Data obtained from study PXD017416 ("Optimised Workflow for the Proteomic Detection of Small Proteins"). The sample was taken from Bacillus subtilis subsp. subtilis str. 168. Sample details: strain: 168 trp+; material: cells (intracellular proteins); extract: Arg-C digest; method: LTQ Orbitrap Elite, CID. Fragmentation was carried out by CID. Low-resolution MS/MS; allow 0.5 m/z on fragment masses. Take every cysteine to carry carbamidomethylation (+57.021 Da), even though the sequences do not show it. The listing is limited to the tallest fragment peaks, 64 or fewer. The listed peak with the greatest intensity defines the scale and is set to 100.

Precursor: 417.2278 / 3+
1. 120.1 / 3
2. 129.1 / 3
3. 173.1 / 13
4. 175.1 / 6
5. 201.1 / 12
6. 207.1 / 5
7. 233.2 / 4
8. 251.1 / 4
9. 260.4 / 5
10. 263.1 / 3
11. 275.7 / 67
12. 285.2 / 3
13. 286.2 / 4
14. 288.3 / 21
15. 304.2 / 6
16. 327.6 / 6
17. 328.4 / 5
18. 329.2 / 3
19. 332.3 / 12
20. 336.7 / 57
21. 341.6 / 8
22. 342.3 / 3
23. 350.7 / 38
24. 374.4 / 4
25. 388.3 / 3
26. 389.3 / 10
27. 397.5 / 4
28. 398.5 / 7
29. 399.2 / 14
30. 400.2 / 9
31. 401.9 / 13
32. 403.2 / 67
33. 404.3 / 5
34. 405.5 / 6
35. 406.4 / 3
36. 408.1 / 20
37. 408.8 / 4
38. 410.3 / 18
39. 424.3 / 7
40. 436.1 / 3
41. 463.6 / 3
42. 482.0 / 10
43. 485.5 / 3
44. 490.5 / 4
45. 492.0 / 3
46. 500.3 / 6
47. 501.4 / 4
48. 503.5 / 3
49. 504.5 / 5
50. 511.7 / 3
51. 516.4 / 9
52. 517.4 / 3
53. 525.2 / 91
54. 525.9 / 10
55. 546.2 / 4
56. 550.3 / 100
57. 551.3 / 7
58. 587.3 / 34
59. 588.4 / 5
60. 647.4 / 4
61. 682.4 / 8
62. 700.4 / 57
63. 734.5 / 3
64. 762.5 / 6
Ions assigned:
mz,ion
175.1,y1+ +R
288.3,y2+ +L
403.2,y3+ +N[+0.9840]
550.3,y4+ +F
275.7,y4++
332.3,y5++ +L
525.2,y8++ +KEE
201.1,b2+ +SL
587.3,b5+ +KEE
700.4,b6+ +L
350.7,b6++
424.3,b7++ +F
482.0,b8++ +N[+0.9840]
516.4,y8-H2O++
173.1,a2+
120.1,immonium F
404.3,y3+ iso1
551.3,y4+ iso1
588.4,b5+ iso1
Top candidate: SLKEELFN[+0.9840]LR
Confidence: high
Modified residues: deamidation on N8 | Calculated mass: 1248.6714 Da | Explained intensity: 65% | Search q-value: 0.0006 | Species: Bacillus subtilis